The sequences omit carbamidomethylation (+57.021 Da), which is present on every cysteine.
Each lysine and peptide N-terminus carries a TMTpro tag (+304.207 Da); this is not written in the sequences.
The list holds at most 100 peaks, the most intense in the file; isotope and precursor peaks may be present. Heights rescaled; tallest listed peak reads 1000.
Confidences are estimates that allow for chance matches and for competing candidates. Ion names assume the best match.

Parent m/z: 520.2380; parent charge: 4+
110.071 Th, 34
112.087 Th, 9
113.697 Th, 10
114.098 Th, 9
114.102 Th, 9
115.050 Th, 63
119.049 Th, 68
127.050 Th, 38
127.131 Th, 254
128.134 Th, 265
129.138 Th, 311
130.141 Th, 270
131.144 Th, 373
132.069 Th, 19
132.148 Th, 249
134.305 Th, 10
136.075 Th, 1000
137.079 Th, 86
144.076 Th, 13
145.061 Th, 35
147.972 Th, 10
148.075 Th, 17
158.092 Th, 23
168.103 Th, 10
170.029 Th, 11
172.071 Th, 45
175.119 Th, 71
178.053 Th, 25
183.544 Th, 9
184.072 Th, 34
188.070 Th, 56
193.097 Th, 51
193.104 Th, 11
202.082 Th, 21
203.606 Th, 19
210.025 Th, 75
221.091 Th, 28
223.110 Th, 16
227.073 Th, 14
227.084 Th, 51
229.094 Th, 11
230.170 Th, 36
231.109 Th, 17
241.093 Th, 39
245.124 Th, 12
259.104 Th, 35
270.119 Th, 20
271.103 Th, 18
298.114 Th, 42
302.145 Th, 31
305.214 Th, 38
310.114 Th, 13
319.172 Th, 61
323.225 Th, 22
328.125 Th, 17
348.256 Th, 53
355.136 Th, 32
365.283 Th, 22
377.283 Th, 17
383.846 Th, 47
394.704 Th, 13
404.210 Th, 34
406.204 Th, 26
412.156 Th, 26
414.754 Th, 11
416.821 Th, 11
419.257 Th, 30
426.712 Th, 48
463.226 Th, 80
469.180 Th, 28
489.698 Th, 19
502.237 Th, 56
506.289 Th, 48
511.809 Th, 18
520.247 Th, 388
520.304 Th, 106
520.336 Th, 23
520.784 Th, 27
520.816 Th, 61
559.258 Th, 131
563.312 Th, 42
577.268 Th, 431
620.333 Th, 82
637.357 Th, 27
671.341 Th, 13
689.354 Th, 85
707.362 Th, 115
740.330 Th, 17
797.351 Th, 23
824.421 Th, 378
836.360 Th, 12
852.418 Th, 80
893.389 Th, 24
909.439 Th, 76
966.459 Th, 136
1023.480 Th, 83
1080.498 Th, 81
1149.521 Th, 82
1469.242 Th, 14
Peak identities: 175.119 [y1 +R], 319.172 [y3 +GS], 406.204 [y4 +S], 203.606 [y4++], 463.226 [y5 +G], 577.268 [y7 +GG], 740.330 [y8 +Y], 797.351 [y9 +G], 419.257 [b2 +GG], 506.289 [b3 +S], 563.312 [b4 +G], 620.333 [b5 +G], 689.354 [b6 +S(-h2o)], 852.418 [b7 +Y], 909.439 [b8 +G], 966.459 [b9 +G], 1023.480 [b10 +G], 1080.498 [b11 +G], 158.092 [y1-NH3], 245.124 [y2-NH3], 302.145 [y3-NH3], 223.110 [y5-H2O++], 502.237 [y6-H2O], 559.258 [y7-H2O], 836.360 [y10-H2O], 893.389 [y11-H2O], 671.341 [b6-H2O], 1149.521 [b12-H2O], 824.421 [a7], 115.050 [int(GG)], 127.050 [int(GS(-h2o))], 145.061 [int(GS)], 172.071 [int(GGG)], 184.072 [int(GGS(-h2o))], 193.097 [int(YG-CO)], 202.082 [int(GSG)], 221.091 [int(YG)], 229.094 [int(GGGG)], 259.104 [int(GSGG)], 271.103 [int(SGGS(-h2o))], 112.087 [Imm-R-NH3], 136.075 [Imm-Y], 305.214 [intact tag], 127.131 [reporter], 128.134 [reporter], 129.138 [reporter], 130.141 [reporter], 131.144 [reporter], 132.148 [reporter], 137.079 [Imm-Y iso1]
Possible sequences: {"GGSGGS(-h2o)YGGGGSGGGYGGGSGSR": "85%"}
Mods: dehydration on S6; Elemental formula: C77[13C]7H125N27[15N]2O33; Monoisotopic mass: 2076.9170 Da; Mass error: +2.8 ppm; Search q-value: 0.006; Protein: Keratin, type I cytoskeletal 9 (KRT9, P35527); Protein positions: 491-513

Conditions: The sample was sourced from Rattus norvegicus. The protease used was trypsin. Mass spectrometer: Orbitrap Exploris 480. Charge deconvolution was applied to those fragments whose charge was readable.